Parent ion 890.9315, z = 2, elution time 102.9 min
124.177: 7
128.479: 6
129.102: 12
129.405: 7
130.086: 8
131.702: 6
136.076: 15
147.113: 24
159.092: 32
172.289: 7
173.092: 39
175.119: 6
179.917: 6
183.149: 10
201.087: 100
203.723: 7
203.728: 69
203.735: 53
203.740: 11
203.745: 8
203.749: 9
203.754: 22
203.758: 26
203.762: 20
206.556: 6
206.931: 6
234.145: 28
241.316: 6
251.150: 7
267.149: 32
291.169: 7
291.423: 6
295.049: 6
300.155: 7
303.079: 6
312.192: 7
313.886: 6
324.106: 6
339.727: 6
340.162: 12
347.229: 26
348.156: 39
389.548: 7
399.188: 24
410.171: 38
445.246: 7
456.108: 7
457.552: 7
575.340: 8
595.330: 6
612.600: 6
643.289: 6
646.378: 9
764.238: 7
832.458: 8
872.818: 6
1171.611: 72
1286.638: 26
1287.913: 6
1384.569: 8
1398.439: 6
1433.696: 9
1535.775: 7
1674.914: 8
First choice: AEFFDPNQWADILSK (confident, 99%)
Formula: C83H117N19O25; Theoretical neutral mass: 1779.8468 Da; Mass error: +0.9 ppm; Intensity explained: 49%; Cleavages seen: 10 of 14; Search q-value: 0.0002; Order not shown by the fragments: A1-E2, P6-Q8, D11-I12
Fragment annotation: 129.102 = y1-H2O | 130.086 = y1-NH3 | 147.113 = y1 | 159.092 = imm. W | 173.092 = a2 | 201.087 = b2 | 234.145 = y2 | 300.155 = internal-ADI | 340.162 = internal-PNQ | 347.229 = y3 | 348.156 = b3 | 410.171 = internal-FFD | 575.340 = y5 | 646.378 = y6 | 832.458 = y7 | 1171.611 = y10 | 1286.638 = y11 | 1433.696 = y12

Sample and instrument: Digestion protease: trypsin. Acquisition was done on Q Exactive.